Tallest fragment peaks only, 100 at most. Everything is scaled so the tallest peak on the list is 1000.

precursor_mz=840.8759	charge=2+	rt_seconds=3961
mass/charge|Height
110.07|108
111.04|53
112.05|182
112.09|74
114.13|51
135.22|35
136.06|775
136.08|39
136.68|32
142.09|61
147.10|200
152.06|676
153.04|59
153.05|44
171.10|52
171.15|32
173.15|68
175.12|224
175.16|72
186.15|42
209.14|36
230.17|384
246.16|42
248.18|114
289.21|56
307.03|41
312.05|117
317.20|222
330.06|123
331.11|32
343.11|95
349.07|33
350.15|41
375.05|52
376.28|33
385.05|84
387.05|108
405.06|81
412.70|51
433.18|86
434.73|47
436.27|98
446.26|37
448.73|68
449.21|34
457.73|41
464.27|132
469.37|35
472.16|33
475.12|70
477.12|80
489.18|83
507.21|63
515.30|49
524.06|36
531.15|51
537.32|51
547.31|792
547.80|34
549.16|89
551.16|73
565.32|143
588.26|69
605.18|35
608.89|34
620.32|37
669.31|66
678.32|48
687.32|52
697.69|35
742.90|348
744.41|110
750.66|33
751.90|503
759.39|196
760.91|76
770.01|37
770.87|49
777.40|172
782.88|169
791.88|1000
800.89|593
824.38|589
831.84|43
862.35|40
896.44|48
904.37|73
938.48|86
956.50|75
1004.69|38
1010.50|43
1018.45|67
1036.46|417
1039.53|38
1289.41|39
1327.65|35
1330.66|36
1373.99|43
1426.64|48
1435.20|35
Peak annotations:
- parent-H3PO4 2+, 791.88
- b3-H3PO4, 547.31
- y6, 824.38
- y8, 1036.46
- tag ion, 230.17
- y1, 175.12
- b1, 317.20
- b5-H3PO4, 759.39
- b2, 464.27
- immonium H, 110.07
- a2, 436.27
- y3, 489.18
- immonium R-NH3, 112.09
- y4, 588.26
- b6-H3PO4 2+, 448.73
- y8-H2O, 1018.45
- b9-H3PO4 2+, 669.31
- a1, 289.21
- y5, 687.32
- y6 2+, 412.70
- b6-H3PO4, 896.44
- y2, 246.16
- PDH internal, 350.15
- immonium Y, 136.08
- b2-H2O, 446.26
- PDHV internal, 449.21
- b8-H3PO4 2+, 547.80
- y3-NH3, 472.16
Potential peptides:
* (tmt)-SFT(ph)PDHVVY(ph)AR [99%]
Mods: a TMT 6/10/11-plex tag on the N-terminus, phosphorylation on T3 and phosphorylation on Y9
Elemental formula: C67[13C]4H108N17[15N]O25P2
Calculated monoisotopic mass: 1679.7313 Da
Precursor mass error: +3.5 ppm
Share of listed intensity explained: 41%
Bond coverage: 9 of 10
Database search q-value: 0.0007
From protein: Caveolae-associated protein 1 (CAVIN1, Q6NZI2)
Protein positions: 300-310
Observed mass: 1679.737 Da
Order not fixed by the main ion series: P4-D5

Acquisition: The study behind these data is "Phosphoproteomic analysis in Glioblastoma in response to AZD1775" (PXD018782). Biological source: Homo sapiens. Conditions of this sample: strain: patient-derived xenograft line GBM22; material: glioblastoma xenograft tumour tissue; health: glioblastoma; method: TMT6plex labelling. Protease: trypsin. For these spectra the fragmentation method was HCD.